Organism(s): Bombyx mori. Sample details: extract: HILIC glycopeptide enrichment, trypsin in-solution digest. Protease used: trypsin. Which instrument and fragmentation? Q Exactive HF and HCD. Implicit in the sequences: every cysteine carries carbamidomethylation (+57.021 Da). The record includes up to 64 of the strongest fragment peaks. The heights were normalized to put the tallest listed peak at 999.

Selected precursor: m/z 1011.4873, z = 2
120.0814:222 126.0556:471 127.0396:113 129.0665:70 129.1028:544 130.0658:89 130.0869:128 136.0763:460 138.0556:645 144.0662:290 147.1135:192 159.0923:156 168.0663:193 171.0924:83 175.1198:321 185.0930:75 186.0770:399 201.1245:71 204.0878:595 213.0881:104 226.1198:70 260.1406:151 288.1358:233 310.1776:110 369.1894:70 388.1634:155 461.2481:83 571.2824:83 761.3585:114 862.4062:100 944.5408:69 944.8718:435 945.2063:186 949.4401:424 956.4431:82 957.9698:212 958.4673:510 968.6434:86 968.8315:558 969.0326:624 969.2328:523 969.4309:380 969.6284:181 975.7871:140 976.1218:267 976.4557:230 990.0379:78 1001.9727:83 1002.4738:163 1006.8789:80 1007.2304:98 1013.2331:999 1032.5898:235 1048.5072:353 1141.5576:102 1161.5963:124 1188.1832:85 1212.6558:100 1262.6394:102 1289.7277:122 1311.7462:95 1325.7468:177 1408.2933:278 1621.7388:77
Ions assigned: 175.1198: y1 +R, 461.2481: y4 +ANT, 761.3585: y7 +GQD, 862.4062: y8 +T, 949.4401: y9 +S, 1048.5072: y10 +V, 1161.5963: y11 +I, 1262.6394: y12 +T, 1621.7388: y15 +DDE, 288.1358: b2 +TW, 956.4431: b8-18, 260.1406: a2, 1002.4738: p-18(2+), 159.0923: immonium W
Putative peptide: TWIDDETIVSTGQDANTR
Certainty: 99%
Lower-ranked matches: none close
PTMs: none
Chemical formula: C84H132N24O34
Precursor mass error: +13.0 ppm
Matched intensity: 17%
From protein: Actin-interacting protein 1 (A0A8R2AI39)
Position in protein: 581-598
Protein's organism: Bombyx mori
Neutral mass: 2020.960 Da
Residues the ladder does not order: T1-W2, D4-E6, G12-D14, A15-T17